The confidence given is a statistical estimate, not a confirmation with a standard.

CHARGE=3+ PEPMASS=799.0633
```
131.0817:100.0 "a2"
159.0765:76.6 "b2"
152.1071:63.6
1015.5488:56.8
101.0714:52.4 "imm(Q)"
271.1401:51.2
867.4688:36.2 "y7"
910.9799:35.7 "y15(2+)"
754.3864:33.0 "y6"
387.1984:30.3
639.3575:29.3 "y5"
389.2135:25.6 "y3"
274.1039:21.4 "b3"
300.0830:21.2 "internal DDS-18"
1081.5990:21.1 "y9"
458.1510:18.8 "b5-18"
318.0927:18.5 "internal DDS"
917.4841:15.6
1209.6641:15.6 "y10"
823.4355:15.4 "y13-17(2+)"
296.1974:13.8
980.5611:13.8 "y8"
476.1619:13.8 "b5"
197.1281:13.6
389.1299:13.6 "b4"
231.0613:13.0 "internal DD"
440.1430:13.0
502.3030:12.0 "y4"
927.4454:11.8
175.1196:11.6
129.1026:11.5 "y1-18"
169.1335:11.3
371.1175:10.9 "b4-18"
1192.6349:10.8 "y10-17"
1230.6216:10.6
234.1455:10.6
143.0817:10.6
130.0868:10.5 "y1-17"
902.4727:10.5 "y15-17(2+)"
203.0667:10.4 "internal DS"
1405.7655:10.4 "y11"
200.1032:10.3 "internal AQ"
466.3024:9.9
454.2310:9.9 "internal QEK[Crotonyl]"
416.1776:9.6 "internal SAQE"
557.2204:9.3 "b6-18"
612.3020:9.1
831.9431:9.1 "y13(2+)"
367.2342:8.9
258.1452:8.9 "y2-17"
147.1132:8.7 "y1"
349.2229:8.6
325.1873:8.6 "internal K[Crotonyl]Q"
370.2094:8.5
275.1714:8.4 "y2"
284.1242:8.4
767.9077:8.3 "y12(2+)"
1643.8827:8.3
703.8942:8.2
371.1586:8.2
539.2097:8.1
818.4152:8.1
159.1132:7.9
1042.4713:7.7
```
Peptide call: SADDSVSAQEK[Crotonyl]QTLIDHLNQK, 99%
Elemental formula: C100H163N29O39 | Calculated monoisotopic mass: 2394.1663 Da | Precursor mass error: +0.7 ppm | Explained intensity: 63% | Bond coverage: 18 of 20 | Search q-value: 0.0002 | Protein match: Translation initiation factor IF-2 (infB, P0A706) | Taxon: Escherichia coli | Precursor neutral mass: 2394.168 Da

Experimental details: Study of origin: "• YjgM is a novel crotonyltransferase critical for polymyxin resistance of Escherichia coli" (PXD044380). The sample analysed here came from Escherichia coli. Recorded for this sample: material: whole-cell protein; genotype: wild type; extract: crotonyl-lysine peptide enrichment. Proteins were subjected to digestion with trypsin. Which instrument and fragmentation? Q Exactive and HCD.